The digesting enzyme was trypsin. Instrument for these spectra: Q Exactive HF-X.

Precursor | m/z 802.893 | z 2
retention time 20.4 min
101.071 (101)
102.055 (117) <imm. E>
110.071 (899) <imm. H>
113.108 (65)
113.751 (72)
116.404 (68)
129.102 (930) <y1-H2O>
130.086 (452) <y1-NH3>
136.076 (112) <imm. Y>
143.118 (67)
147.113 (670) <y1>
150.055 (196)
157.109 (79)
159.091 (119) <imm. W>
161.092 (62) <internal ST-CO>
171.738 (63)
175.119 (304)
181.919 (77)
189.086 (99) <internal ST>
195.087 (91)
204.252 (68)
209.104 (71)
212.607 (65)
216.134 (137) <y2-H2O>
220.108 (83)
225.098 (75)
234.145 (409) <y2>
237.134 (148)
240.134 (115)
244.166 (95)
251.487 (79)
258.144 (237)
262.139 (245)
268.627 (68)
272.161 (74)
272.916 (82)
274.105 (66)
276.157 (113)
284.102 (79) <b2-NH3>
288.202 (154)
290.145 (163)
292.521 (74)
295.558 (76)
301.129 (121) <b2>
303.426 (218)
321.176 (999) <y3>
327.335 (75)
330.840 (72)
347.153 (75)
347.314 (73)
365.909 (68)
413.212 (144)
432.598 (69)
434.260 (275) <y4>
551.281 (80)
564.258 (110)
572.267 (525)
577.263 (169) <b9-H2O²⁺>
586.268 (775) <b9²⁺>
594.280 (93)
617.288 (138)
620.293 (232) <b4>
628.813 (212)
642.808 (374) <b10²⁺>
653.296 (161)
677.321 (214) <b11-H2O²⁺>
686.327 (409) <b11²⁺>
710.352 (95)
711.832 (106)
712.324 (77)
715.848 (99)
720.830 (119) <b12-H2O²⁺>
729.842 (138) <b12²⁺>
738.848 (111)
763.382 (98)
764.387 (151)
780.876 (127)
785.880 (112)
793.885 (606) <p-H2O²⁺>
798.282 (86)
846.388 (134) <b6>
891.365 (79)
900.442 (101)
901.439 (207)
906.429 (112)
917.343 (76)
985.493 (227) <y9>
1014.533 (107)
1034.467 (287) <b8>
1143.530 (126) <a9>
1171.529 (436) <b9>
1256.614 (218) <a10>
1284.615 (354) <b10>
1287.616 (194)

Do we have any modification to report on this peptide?
Nope.

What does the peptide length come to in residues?
Residue count: 13.

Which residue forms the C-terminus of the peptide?
K (lysine).

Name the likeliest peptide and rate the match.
{"WNYRPESTHLSSK": "high, 99%"}

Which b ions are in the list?
b2, b4, b6, b8, b9, b10, b11 and b12.

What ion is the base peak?
m/z: 321.176 | Ion: y3 | Description: the last 3 residues (SSK), charge 1+

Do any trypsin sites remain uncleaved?
No missed sites.

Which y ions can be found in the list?
y1, y2, y3, y4 and y9.